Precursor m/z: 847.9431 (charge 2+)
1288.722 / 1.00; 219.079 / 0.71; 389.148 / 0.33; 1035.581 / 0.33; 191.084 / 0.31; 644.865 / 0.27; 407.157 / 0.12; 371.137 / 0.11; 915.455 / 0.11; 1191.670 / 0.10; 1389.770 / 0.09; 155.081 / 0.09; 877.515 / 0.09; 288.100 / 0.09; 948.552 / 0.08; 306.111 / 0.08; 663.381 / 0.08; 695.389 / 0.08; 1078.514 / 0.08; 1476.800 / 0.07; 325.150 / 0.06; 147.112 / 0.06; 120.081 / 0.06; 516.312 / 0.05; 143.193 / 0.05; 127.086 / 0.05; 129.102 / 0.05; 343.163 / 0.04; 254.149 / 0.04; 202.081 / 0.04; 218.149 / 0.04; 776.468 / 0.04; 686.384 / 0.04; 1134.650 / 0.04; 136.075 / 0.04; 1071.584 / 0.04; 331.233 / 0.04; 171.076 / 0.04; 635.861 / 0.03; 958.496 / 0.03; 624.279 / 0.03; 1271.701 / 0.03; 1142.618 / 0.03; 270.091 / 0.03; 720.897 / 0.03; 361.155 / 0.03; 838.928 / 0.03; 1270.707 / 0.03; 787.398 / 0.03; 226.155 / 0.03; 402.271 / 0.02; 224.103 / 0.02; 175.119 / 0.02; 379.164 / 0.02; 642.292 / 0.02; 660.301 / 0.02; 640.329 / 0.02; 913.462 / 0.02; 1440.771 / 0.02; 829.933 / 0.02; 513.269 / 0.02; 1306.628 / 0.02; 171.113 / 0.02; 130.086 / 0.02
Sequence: M(ox)ASTPGVSATLFNALAK
Confidence in the match: confident, 99%
Precursor error: +0.4 ppm; Backbone bonds with an ion: 15 of 16; Neutral mass: 1693.872 Da
Ion assignments: 147.11 is y1, 218.15 is y2, 331.23 is y3, 402.27 is y4, 516.31 is y5, 663.38 is y6, 776.47 is y7, 877.52 is y8, 948.55 is y9, 1035.58 is y10, 1134.65 is y11, 1191.67 is y12, 1288.72 is y13, 644.87 is y13^2, 1389.77 is y14, 695.39 is y14^2, 1476.80 is y15, 219.08 is b2, 306.11 is b3, 407.16 is b4, 660.30 is b7, 129.10 is y1-18, 130.09 is y1-17, 1270.71 is y13-18, 1271.70 is y13-17, 635.86 is y13-18^2, 686.38 is y14-18^2, 155.08 is b2-64, 288.10 is b3-18, 343.16 is b4-64, 389.15 is b4-18, 642.29 is b7-18, 191.08 is a2, 379.16 is a4, 838.93 is parent-18^2, 254.15 is internal PGV, 120.08 is F immonium

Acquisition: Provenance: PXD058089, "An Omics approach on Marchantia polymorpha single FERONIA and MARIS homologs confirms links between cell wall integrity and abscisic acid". The sample comes from Marchantia polymorpha. Conditions of this sample: run type: fraction series; material: thallus with rhizoids; pooled conditions: Tak-1, Tak-2, Mpfer-1, Mpmri-1; extract: strong cation exchange fractionation; fraction: SCX fraction 6. The peptides come from proteins digested with trypsin. Fragmentation by HCD; spectra measured on Q Exactive Plus.